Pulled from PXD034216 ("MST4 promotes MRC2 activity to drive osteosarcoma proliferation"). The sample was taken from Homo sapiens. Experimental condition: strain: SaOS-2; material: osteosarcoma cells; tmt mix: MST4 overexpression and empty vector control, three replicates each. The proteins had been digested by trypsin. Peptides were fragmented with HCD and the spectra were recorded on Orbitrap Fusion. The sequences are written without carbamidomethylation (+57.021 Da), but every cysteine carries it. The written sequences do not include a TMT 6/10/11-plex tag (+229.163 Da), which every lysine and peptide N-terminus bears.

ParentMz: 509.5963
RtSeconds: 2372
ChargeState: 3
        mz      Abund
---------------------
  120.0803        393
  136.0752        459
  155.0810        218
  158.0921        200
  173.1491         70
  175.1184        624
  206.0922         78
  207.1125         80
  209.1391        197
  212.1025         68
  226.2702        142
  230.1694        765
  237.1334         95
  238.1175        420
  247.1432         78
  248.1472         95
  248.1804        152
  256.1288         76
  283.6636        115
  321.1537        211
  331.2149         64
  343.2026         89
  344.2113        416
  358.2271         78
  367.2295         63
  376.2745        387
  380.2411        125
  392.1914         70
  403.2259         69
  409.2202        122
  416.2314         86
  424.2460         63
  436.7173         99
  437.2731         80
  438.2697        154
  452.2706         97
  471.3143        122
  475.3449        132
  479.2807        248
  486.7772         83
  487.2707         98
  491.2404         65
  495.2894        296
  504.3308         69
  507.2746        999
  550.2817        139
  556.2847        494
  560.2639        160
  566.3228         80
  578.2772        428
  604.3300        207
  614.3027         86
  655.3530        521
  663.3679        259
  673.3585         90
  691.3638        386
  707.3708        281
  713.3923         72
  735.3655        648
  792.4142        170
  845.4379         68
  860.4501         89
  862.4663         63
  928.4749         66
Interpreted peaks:
mz,ion
507.2746,b(2)
230.1694,cleaved tag
735.3655,b(4)
175.1184,y(1)
655.3530,y(5)
556.2847,y(4)
136.0752,Imm-Y
344.2113,b(1)
120.0803,Imm-F
707.3708,a(4)
479.2807,a(2)
321.1537,y(2)-NH3
604.3300,b(3)
158.0921,y(1)-NH3
209.1391,int HV-CO
792.4142,y(6)
409.2202,y(3)
436.7173,b(5)^2+
237.1334,int HV
247.1432,int VF
392.1914,y(3)-NH3
Best match: NYPMHVFAYR
Assignment confidence: secure, 99%
PTMs: only the fixed ones
Chemical formula: C69[13C]4H104N17[15N]O16S
Mass error: -2.1 ppm
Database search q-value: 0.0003
Taxon: Homo sapiens
Order not shown by the fragments: A8-Y9